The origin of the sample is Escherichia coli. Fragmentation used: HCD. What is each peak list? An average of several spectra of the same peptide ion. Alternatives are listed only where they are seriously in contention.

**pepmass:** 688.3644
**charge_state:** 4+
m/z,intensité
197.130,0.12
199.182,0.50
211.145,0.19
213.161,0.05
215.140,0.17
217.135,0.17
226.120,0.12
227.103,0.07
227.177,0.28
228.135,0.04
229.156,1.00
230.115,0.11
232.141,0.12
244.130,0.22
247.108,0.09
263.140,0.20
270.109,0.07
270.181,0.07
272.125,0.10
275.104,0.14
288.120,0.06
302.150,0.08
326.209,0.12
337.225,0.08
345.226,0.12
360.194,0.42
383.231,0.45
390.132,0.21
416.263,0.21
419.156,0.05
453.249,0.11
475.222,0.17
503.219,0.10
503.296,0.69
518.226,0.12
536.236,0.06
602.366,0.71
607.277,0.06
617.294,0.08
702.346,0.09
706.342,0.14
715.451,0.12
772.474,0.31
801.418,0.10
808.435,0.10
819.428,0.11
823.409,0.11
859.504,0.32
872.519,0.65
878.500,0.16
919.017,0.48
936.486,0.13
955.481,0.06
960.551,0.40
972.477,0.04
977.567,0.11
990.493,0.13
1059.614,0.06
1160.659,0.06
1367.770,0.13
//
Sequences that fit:
* VGDYTVAIGNPFGLGETVTSGIVSALGR [very strong, 99%]
Chemical formula: C122H196N32O40
Calculated monoisotopic mass: 2749.4287 Da
Matched intensity: 40%
Organism: Escherichia coli
Stretches of unproven order: V1-D3, Y4-T5, V6-A7, G9-N10, P11-E16, G27-R28
Interpreted peaks:
602.366	y6
503.296	y5
960.551	y10
859.504	y9
772.474	y8
244.130	a3
416.263	y4
706.342	b7
990.493	b10
715.451	y7
345.226	y3
232.141	y2
518.226	b5-H2O
819.428	b8
801.418	b8-H2O
272.125	b3
617.294	b6-H2O
302.150	internal PFG
270.109	internal GET-H2O
270.181	internal GIV
1059.614	y11
536.236	b5
1160.659	y12
288.120	internal GET
972.477	b10-H2O
228.135	internal GLG